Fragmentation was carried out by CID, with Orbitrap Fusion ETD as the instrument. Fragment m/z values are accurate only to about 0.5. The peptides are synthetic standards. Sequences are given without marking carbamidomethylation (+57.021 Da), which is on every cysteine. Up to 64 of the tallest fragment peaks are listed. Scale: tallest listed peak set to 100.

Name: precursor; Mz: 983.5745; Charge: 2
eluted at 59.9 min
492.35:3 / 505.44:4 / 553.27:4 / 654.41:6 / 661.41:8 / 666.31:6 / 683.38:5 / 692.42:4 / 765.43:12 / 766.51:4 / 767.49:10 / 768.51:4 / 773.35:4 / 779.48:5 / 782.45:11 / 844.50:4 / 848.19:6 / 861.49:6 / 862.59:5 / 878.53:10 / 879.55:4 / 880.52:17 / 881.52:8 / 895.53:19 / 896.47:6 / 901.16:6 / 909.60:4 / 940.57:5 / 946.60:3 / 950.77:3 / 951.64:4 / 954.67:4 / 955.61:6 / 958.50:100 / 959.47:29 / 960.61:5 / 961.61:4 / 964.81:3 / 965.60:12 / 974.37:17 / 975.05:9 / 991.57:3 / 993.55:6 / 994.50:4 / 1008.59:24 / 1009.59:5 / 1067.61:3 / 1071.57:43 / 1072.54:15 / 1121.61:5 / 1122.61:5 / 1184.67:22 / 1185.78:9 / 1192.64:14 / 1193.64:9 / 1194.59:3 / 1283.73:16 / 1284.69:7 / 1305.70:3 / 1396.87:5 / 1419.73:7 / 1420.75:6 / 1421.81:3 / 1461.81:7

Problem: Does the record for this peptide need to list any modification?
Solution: No reportable modification.

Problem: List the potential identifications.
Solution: QALQEIVILPSLRPELF (prob. 99%)

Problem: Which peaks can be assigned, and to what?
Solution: b5-NH3 553.27, y5 661.41, b6-NH3 666.31, b6 683.38, b7-NH3 765.43, b7-NH3 isotope 766.51, b7 782.45, y7 861.49, b8-NH3 878.53, b8-NH3 isotope 879.55, b8 895.53, b8 isotope 896.47, y8-H2O 940.57, y8 958.50, y8 isotope 959.47, precursor-H2O++ 974.37, b9-NH3 991.57, b9 1008.59, b9 isotope 1009.59, y9 1071.57, y9 isotope 1072.54, y10 1184.67, y10 isotope 1185.78, b11 1192.64, b11 isotope 1193.64, y11 1283.73, y11 isotope 1284.69, b12 1305.70, y12 1396.87, b13 1461.81

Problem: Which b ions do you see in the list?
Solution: b6, b7, b8, b9, b11, b12 and b13.

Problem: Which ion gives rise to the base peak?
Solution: At m/z 958.50: y8, corresponding to the last 8 residues (PSLRPELF), charge 1+.

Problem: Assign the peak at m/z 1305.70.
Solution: m/z 1305.70: b12, the first 12 residues (QALQEIVILPSL), charge 1+.